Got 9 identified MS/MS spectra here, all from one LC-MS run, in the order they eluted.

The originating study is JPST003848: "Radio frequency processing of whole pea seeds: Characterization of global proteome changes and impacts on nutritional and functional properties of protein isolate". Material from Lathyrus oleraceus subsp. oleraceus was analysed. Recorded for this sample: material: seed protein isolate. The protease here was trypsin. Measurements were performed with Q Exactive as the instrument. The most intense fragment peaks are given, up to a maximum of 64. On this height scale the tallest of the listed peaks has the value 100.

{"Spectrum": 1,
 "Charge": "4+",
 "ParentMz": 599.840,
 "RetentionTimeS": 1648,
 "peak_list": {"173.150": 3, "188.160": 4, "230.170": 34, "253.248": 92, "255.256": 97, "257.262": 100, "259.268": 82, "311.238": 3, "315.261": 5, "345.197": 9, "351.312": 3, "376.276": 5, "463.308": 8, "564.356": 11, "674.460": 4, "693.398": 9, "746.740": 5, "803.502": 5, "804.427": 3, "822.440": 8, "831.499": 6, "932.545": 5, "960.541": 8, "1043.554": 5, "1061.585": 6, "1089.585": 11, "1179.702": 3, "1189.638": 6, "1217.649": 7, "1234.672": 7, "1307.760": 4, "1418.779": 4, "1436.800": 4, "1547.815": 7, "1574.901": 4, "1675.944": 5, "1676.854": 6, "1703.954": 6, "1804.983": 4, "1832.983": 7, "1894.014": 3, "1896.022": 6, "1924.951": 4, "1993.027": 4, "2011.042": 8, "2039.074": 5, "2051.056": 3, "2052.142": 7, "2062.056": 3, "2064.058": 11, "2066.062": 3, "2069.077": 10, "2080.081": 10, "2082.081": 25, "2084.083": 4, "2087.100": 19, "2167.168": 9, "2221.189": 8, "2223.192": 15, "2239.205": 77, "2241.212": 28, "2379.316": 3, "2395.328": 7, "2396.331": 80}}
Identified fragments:
  230.17 whole tag
  376.28 y(1)
  674.46 a(2)
  693.40 y(3)
  803.50 a(3)
  804.43 y(4)-H2O
  822.44 y(4)
  831.50 b(3)
  932.55 a(4)
  960.54 b(4)
  1061.59 a(5)
  1089.59 b(5)
  1179.70 y(5)
  1217.65 b(6)
  1307.76 y(6)
  1418.78 y(7)-H2O
  1436.80 y(7)
  1574.90 b(7)
  1675.94 a(8)
  1703.95 b(8)
  2396.33 precursor
Interpretation: (+229.16)-K(+229.16)DEEEQK(+229.16)EMWK(+229.16) [90%]
Bond coverage: 7 of 10
Residues whose order the peaks leave open: K1-E3, M9-W10

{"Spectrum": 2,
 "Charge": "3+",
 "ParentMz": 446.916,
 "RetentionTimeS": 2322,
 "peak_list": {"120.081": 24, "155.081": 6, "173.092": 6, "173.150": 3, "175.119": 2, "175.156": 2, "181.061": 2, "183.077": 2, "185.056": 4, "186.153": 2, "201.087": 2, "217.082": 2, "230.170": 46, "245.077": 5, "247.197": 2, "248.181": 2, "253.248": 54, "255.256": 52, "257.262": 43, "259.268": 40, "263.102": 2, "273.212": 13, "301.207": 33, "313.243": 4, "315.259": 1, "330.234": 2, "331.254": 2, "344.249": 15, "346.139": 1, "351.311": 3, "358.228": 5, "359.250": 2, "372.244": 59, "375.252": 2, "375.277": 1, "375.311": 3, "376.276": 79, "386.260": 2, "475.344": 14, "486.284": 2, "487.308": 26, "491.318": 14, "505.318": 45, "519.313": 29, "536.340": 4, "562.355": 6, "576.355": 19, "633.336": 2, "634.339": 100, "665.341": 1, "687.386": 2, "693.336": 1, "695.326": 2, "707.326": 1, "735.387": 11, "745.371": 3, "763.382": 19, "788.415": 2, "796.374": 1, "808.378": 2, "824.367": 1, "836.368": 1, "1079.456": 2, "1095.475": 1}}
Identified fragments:
  120.08 imm. F
  173.09 internal EA-CO
  183.08 internal EA-H2O
  201.09 internal EA
  217.08 internal DE-CO
  230.17 whole tag
  245.08 internal DE
  263.10 internal FD
  273.21 a(1)
  301.21 b(1)
  344.25 a(2)
  359.25 y(1)-NH3
  372.24 b(2)
  376.28 y(1)
  487.31 y(2)-H2O
  491.32 a(3)
  505.32 y(2)
  519.31 b(3)
  576.36 y(3)
  634.34 b(4)
  687.39 y(4)-H2O
  735.39 a(5)
  745.37 b(5)-H2O
  763.38 b(5)
Interpretation: (+229.16)-AAFDEAEK(+229.16) [99%]
Bond coverage: 7 of 7
Residues whose order the peaks leave open: none

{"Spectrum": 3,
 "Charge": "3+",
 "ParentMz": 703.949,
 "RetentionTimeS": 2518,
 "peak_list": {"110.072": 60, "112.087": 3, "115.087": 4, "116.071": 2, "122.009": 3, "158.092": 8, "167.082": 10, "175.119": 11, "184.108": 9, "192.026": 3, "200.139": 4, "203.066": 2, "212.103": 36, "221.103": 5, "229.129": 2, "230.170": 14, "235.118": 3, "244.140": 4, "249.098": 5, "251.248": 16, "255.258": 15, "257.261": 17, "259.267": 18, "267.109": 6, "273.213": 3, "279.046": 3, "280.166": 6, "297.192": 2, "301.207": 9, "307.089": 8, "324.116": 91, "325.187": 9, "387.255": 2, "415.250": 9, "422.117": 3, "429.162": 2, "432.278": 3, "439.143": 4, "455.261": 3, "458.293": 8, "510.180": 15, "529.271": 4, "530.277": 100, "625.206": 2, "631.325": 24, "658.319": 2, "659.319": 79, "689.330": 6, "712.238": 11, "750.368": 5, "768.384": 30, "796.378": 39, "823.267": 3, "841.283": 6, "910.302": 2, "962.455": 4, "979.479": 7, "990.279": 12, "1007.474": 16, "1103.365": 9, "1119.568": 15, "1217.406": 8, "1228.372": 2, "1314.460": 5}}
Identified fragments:
  110.07 imm. H
  112.09 imm. R-NH3
  158.09 y(1)-NH3
  175.12 y(1)
  184.11 internal PN-CO
  203.07 internal SD
  212.10 internal PN
  230.17 whole tag
  235.12 internal HP
  249.10 internal EH-H2O
  267.11 internal EH
  273.21 a(1)
  279.05 internal C[+45.9877]E
  301.21 b(1)
  307.09 y(2)-NH3
  324.12 y(2)
  325.19 internal PNL
  387.26 a(2)
  415.25 b(2)
  422.12 y(3)-NH3
  439.14 y(3)
  510.18 y(4)
  530.28 b(3)
  625.21 y(5)
  631.33 a(4)
  659.32 b(4)
  712.24 y(6)
  768.38 a(5)
  796.38 b(5)
  823.27 y(7)-H2O
  841.28 y(7)
  979.48 a(7)
  990.28 y(8)
  1007.47 b(7)
  1103.37 y(9)
  1217.41 y(10)
  1314.46 y(11)
Interpretation: [+229.1629]-ANDEHPNLC[+45.9877]ESDADC[+45.9877]R [90%]

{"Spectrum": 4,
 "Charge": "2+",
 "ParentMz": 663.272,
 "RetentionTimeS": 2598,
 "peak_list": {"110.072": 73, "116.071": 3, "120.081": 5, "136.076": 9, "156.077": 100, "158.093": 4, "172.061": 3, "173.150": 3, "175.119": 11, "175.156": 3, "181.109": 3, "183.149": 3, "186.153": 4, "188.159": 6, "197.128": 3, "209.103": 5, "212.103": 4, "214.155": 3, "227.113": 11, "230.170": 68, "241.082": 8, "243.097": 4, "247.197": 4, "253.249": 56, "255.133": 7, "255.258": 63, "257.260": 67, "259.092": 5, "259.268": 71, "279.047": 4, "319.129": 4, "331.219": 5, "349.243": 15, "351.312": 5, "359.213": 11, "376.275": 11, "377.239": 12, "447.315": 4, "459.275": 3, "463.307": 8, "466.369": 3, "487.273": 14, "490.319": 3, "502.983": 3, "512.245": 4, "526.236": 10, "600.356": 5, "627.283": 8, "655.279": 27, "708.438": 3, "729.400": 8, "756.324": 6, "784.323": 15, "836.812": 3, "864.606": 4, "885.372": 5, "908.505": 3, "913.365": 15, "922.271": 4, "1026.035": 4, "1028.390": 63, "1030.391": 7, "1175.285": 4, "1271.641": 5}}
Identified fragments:
  110.07 imm. H
  120.08 imm. F
  156.08 y(1)
  209.10 y(2)-H2O
  227.11 y(2)
  230.17 whole tag
  349.24 a(1)
  377.24 b(1)
  526.24 b(2)
  627.28 a(3)
  655.28 b(3)
  756.32 a(4)
  784.32 b(4)
  885.37 a(5)
  913.37 b(5)
  1028.39 b(6)
Interpretation: [+229.1629]-FC[+45.9877]EEEDAAH [90%]

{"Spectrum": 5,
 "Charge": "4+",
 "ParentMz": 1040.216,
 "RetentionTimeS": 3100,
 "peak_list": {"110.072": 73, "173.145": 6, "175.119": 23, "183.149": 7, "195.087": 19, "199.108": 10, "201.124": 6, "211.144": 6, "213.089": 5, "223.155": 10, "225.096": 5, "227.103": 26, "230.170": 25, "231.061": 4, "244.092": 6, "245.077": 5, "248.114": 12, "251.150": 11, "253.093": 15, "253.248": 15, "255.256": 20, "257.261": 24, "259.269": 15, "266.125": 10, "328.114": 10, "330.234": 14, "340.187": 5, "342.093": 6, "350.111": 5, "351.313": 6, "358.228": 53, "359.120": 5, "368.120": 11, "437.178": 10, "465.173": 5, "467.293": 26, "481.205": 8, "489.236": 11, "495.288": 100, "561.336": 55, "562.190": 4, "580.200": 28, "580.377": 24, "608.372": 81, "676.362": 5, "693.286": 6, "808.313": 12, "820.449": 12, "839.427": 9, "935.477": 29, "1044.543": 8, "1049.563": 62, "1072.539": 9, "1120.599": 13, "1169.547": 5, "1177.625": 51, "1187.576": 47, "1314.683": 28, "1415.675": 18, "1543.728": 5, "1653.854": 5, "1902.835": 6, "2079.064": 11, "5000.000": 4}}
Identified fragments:
  110.07 imm. H
  175.12 y(1)
  183.15 internal IP-CO
  195.09 internal HG
  199.11 internal PE-CO
  201.12 internal VT
  211.14 internal IP
  213.09 internal PD
  223.16 internal HI-CO
  225.10 internal DH-CO
  227.10 internal PE
  230.17 whole tag
  231.06 internal DD
  244.09 internal DQ
  245.08 internal ED
  251.15 internal HI
  253.09 internal DH
  266.13 internal HGA
  328.11 internal PDD
  330.23 a(1)
  340.19 internal PEI
  358.23 b(1)
  359.12 internal DDQ
  368.12 internal DDH
  465.17 internal PDDH
  467.29 a(2)
  481.21 internal DHDL
  489.24 internal PIYD
  495.29 b(2)
  561.34 y(5)
  580.20 internal PDDHD
  580.38 a(3)
  608.37 b(3)
  676.36 y(6)
  693.29 internal PDDHDL
  820.45 b(5)
  839.43 y(7)
  935.48 b(6)
  1044.54 a(7)
  1049.56 y(9)
  1072.54 b(7)
  1120.60 y(10)
  1169.55 b(8)-H2O
  1177.63 y(11)
  1314.68 y(12)
  1415.68 b(10)
  1543.73 b(11)
  1653.85 y(15)
  1902.84 b(14)
Interpretation: (+229.16)-QHIPDDHDLDQEDDEDDQDPEIHGAPIYDSVTVR [90%]
Bond coverage: 18 of 33
Residues whose order the peaks leave open: P4-D5, D8-D10, E12-D14, E15-D19, P20-I22, P26-I27, S30-V33

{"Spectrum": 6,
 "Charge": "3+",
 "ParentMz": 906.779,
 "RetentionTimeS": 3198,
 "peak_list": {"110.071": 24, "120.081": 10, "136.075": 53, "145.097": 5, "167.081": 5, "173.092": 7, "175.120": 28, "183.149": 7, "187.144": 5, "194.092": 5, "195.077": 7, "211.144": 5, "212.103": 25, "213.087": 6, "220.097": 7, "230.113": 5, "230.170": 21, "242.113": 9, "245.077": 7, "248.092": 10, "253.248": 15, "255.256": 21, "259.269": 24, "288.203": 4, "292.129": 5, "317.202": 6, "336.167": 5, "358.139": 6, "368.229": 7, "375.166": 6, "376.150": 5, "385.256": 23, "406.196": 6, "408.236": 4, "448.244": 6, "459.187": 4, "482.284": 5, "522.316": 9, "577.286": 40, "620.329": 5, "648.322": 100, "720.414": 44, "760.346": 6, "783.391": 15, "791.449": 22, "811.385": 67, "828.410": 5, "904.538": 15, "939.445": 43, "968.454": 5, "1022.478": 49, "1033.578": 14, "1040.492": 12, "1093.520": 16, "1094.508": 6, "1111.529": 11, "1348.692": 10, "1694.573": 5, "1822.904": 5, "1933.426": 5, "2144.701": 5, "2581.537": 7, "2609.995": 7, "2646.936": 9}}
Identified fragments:
  110.07 imm. H
  136.08 imm. Y
  145.10 internal TA-CO
  173.09 internal TA
  175.12 y(1)
  183.15 internal PI-CO
  211.14 internal PI
  212.10 internal QT-H2O
  230.11 internal QT
  230.17 whole tag
  245.08 internal ED
  288.20 y(2)
  292.13 internal YQ
  317.20 b(1)
  336.17 internal PTH
  368.23 y(3)-NH3
  385.26 y(3)
  448.24 b(2)
  522.32 y(4)
  577.29 b(3)
  620.33 a(4)
  648.32 b(4)
  720.41 y(6)
  783.39 a(5)
  791.45 y(7)
  811.39 b(5)
  904.54 y(8)
  939.45 b(6)
  1022.48 b(7)-H2O
  1033.58 y(9)
  1040.49 b(7)
  1093.52 b(8)-H2O
  1094.51 b(8)-NH3
  1111.53 b(8)
  1348.69 y(12)
Interpretation: (+229.16)-SMEAYQTASTAAEDELAPTHPIR [99%]
Bond coverage: 17 of 22
Residues whose order the peaks leave open: S9-A11, A12-D14, P18-T19

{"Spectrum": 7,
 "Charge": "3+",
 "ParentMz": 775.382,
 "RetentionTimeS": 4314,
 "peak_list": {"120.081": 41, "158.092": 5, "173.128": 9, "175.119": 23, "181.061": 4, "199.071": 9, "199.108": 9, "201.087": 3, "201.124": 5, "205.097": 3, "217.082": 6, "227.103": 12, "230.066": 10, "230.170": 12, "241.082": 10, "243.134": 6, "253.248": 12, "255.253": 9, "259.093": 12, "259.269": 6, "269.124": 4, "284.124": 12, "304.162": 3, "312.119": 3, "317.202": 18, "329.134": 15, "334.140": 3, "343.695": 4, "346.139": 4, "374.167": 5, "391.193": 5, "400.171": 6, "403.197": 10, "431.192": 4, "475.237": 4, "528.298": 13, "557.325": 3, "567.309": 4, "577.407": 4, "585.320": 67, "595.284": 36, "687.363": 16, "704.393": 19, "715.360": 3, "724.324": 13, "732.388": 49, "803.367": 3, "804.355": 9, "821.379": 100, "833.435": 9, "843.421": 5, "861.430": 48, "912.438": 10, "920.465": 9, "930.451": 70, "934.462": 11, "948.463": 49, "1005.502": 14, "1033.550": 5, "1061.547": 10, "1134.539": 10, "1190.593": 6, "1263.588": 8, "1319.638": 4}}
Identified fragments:
  120.08 imm. F
  158.09 y(1)-NH3
  173.13 internal SI-CO
  175.12 y(1)
  199.07 internal ES-H2O
  199.11 internal PE-CO
  201.09 internal EA
  201.12 internal SI
  205.10 internal GF
  217.08 internal ES
  227.10 internal PE
  230.17 whole tag
  241.08 internal EE-H2O
  243.13 internal IE
  259.09 internal EE
  269.12 internal PNG
  284.12 internal PEG
  304.16 y(2)
  317.20 b(1)
  334.14 internal GFE
  374.17 y(3)-NH3
  391.19 y(3)
  431.19 internal PEGF
  528.30 b(3)
  557.33 a(4)
  567.31 b(4)-H2O
  585.32 b(4)
  595.28 y(5)
  704.39 a(5)
  715.36 b(5)-NH3
  724.32 y(6)
  732.39 b(5)
  803.37 y(7)-H2O
  804.36 y(7)-NH3
  821.38 y(7)
  833.44 a(6)
  843.42 b(6)-H2O
  861.43 b(6)
  920.47 a(7)
  930.45 b(7)-H2O
  934.46 y(8)
  948.46 b(7)
  1005.50 y(9)
  1033.55 a(8)
  1061.55 b(8)
  1134.54 y(10)
  1190.59 b(9)
  1263.59 y(11)
  1319.64 b(10)
Interpretation: (+229.16)-SPNGFESIEEALPEGFSER [99%]
Bond coverage: 16 of 18
Residues whose order the peaks leave open: P2-N3, G15-F16

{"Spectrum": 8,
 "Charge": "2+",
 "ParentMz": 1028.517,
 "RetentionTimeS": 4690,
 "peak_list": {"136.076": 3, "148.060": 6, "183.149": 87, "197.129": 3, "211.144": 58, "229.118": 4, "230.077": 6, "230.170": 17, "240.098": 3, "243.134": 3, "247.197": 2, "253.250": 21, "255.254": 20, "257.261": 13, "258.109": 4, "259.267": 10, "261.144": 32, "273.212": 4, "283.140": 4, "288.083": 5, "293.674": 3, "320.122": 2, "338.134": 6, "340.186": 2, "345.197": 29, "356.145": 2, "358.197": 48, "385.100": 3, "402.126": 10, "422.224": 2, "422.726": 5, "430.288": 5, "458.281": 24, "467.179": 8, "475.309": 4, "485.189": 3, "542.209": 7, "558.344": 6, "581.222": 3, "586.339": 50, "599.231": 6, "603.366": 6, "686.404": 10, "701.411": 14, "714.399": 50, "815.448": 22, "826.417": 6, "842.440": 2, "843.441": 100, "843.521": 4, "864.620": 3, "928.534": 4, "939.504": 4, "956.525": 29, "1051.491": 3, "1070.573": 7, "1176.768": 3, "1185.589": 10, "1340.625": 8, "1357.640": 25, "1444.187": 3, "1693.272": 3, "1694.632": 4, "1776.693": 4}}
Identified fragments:
  148.06 y(1)
  183.15 internal IP-CO
  211.14 internal IP
  229.12 internal VE
  230.08 internal ND
  230.17 whole tag
  240.10 internal QE-H2O
  243.13 y(2)-H2O
  258.11 internal QE
  261.14 y(2)
  288.08 internal DGD
  340.19 y(3)-H2O
  345.20 b(1)
  358.20 y(3)
  402.13 internal NDGD
  430.29 a(2)
  458.28 b(2)
  558.34 a(3)
  586.34 b(3)
  686.40 a(4)
  714.40 b(4)
  815.45 a(5)
  826.42 b(5)-NH3
  843.44 b(5)
  928.53 a(6)
  939.50 b(6)-NH3
  956.53 b(6)
  1070.57 b(7)
  1185.59 b(8)
  1340.63 b(10)-NH3
  1357.64 b(10)
Interpretation: (+229.16)-DLQQEINDGDVEIPLE [99%]
Bond coverage: 12 of 15
Residues whose order the peaks leave open: G9-D10, V11-I13

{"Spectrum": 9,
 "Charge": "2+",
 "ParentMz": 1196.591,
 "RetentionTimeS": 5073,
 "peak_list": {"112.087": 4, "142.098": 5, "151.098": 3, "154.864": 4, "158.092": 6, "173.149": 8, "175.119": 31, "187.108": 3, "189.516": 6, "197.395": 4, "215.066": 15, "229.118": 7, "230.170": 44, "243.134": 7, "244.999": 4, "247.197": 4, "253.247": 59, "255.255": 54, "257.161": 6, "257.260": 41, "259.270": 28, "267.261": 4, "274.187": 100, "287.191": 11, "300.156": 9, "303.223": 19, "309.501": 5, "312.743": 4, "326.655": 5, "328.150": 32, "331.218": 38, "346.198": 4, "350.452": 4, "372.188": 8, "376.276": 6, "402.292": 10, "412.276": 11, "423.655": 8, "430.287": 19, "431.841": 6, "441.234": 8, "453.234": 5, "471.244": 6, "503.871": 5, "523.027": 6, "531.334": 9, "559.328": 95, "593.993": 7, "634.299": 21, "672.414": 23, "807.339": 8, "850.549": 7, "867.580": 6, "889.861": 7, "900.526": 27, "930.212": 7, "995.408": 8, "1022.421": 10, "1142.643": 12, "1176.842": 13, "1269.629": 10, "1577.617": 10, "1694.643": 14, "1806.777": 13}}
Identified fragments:
  112.09 imm. R-NH3
  158.09 y(1)-NH3
  175.12 y(1)
  229.12 internal VE
  230.17 whole tag
  243.13 internal EI
  257.16 y(2)-NH3
  274.19 y(2)
  303.22 a(1)
  331.22 b(1)
  372.19 y(3)-NH3
  402.29 a(2)
  412.28 b(2)-H2O
  430.29 b(2)
  471.24 internal EILD
  531.33 a(3)
  559.33 b(3)
  634.30 y(5)
  672.41 b(4)
  900.53 b(6)
  1022.42 y(9)
  1142.64 b(8)
Interpretation: (+229.16)-TVEILDELVEEGSDNMDVR [99%]
Bond coverage: 10 of 18
Residues whose order the peaks leave open: L5-D6, E7-L8, V9-E10, E11-D14, N15-D17